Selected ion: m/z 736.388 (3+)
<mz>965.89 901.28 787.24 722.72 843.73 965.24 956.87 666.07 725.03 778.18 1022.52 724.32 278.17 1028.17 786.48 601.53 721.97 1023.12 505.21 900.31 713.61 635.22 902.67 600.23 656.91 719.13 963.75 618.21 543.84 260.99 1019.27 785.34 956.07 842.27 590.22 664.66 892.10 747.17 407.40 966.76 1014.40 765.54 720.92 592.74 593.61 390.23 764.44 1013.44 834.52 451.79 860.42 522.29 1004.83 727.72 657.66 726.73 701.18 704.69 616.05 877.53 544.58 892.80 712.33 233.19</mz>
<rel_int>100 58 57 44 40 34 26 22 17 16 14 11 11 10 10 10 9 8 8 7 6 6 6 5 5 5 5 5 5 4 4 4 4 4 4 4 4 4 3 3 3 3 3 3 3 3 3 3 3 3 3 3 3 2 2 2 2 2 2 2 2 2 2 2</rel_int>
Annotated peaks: 664.66 -> y(6)+, 765.54 -> y(7)+ +T, 902.67 -> y(8)+ +H, 543.84 -> y(10)++ +AI, 601.53 -> y(11)++ +D, 666.07 -> y(12)++ +E, 722.72 -> y(13)++ +L, 787.24 -> y(14)++ +E, 843.73 -> y(15)++ +L, 901.28 -> y(16)++ +D, 965.89 -> y(17)++ +E, 1022.52 -> y(18)++ +N, 278.17 -> b(2)+ +YN, 522.29 -> b(4)+ +ED, 635.22 -> b(5)+ +L, 764.44 -> b(6)+ +E, 877.53 -> b(7)+ +L, 721.97 -> b(12)++, 1028.17 -> b(18)++, 778.18 -> y(14)-H2O++, 505.21 -> b(4)-NH3+, 860.42 -> b(7)-NH3+, 956.87 -> y(17)-H2O++ or y(17)-NH3++
ID: YNEDLELEDAIHTAILTLK[+6.0201] [almost certain]
PTMs: a heavy SILAC label on K19 | Chemical formula: C92[13C]6H157N23O34 | Calculated monoisotopic mass: 2206.1465 Da | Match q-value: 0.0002 | From protein: Proteasome subunit alpha type-2 (Psma2, P49722) | Observed mass: 2206.142 Da

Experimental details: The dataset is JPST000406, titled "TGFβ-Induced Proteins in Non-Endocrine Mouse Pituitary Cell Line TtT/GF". Material from Mus musculus was analysed. Experimental condition: strain: TtT/GF; material: cultured cells; silac mix: vehicle (light) and TGFβ (heavy); fraction: fraction 3. The digestion used trypsin. Mass spectrometer used: LTQ Orbitrap. Fragment masses are of low resolution, good to about 0.5 m/z.